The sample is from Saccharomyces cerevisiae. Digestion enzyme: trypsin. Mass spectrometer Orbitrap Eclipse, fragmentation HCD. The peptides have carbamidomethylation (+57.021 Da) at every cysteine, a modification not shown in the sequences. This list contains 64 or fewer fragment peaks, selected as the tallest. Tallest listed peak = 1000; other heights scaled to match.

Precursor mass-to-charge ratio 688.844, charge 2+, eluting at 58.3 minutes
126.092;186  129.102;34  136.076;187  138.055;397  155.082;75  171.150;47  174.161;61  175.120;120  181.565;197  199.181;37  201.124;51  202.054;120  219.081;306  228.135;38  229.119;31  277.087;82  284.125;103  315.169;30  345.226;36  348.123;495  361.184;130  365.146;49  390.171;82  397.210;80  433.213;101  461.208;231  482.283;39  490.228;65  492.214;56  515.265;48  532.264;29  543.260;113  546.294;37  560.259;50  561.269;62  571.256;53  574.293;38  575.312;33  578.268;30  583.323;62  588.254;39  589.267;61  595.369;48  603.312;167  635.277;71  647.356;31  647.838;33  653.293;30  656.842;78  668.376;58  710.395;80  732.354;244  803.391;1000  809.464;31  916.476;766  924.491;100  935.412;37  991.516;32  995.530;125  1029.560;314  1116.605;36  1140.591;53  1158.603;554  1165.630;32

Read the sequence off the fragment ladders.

Neutral precursor mass: 1375.673 Da, from m/z 688.844 at charge 2+.

y series read C-terminus first; origin at water plus a proton (19.018):
y1 175.120: +156.102 = R
y(n) 361.184: +186.064 = possibly W, or A + D, or E + G (order not shown)
y(n) 490.228: +129.044 = E
y(n) 603.312: +113.084 = L/I
y(n) 732.354: +129.042 = E
y(n) 803.391: +71.037 = A
y(n) 916.476: +113.085 = L/I
y(n) 1029.560: +113.084 = L/I
y(n) 1158.603: +129.043 = E
The gap from the last y ion to the whole peptide (MH+) is 218.08, which corresponds to possibly A + M(+15.99), or M + S (order not shown)

b series read N-terminus first; origin at a proton (1.007):
b2 219.081: +218.074 = possibly A + M(+15.99), or M + S (order not shown)
b3 348.123: +129.042 = E
b4 461.208: +113.085 = L/I
b5 574.293: +113.085 = L/I

Sequence with mass gaps: (218.074 Da)ELLAELE(186.064 Da)R. Leu and Ile weigh the same, so both are written L.

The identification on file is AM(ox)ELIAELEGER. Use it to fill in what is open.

218.074 Da is AM(ox), whose residues add up to 218.073.
186.064 Da is GE, whose residues add up to 186.064.
Peptide mass: 1375.665 Da (calculated).

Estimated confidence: very high
Annotated peaks: 803.391 is y(7), 916.476 is y(8), 1158.603 is y(10), 348.123 is b(3), 1029.560 is y(9), 219.081 is b(2), 732.354 is y(6), 461.208 is b(4), 603.312 is y(5), 361.184 is y(3), 175.120 is y(1), 284.125 is b(3)-CH4SO, 433.213 is a(4), 390.171 is int M(ox)EL, 277.087 is int M(ox)E, 397.210 is b(4)-CH4SO, 656.842 is p-CH4SO^2+, 155.082 is b(2)-CH4SO, 490.228 is y(4), 1140.591 is y(10)-H2O, 574.293 is b(5), 546.294 is a(5)